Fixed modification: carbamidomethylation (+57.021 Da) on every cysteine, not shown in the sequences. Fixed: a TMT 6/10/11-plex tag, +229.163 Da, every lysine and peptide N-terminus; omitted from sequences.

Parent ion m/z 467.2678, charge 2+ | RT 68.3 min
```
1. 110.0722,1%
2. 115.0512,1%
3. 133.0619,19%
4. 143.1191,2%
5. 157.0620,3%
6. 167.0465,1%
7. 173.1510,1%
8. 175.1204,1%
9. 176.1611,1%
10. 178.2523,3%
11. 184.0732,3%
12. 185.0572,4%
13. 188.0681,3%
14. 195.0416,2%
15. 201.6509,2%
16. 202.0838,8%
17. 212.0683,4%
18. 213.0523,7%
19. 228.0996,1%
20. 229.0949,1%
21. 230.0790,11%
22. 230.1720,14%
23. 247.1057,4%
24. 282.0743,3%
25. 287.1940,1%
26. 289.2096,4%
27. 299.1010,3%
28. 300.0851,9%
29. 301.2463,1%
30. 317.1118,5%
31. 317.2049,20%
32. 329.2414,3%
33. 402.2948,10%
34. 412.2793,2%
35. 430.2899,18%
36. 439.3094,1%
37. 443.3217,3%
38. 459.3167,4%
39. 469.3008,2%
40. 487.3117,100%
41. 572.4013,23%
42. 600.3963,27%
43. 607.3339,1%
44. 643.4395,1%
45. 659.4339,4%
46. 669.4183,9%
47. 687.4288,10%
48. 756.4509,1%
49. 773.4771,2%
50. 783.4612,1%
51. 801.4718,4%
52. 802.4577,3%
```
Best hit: SIGISNN
Conf.: 0.99
Also possible: none
PTMs: only the fixed ones
Molecular formula: C36[13C]4H69N10[15N]O14
Calculated mass: 932.5130 Da
Precursor mass error: +8.6 ppm
Bond coverage: 6 of 6
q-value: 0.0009
Protein match: NMT1/THI5 like domain protein (Dhaf_2659, B8FW73)
Organism: Desulfitobacterium hafniense
Peptide ends: one end was not made by the enzyme
Order not fixed by the main ion series: none
Peaks accounted for:
115.0512 → y1-H2O
133.0619 → y1
184.0732 → internal SN-H2O
202.0838 → internal SN
229.0949 → y2-H2O
230.0790 → y2-NH3
230.1720 → intact tag
247.1057 → y2
289.2096 → a1
317.1118 → y3-NH3
317.2049 → b1
402.2948 → a2
412.2793 → b2-H2O
430.2899 → b2
459.3167 → a3
469.3008 → b3-H2O
487.3117 → b3
572.4013 → a4
600.3963 → b4
659.4339 → a5
669.4183 → b5-H2O
687.4288 → b5
773.4771 → a6
783.4612 → b6-H2O
801.4718 → b6

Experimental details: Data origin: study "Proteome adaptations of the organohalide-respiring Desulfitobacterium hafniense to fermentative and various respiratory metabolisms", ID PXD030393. The sample material stems from Desulfitobacterium hafniense DCB-2. Peptides were produced with trypsin as the protease. Acquisition: HCD on Orbitrap Fusion Lumos.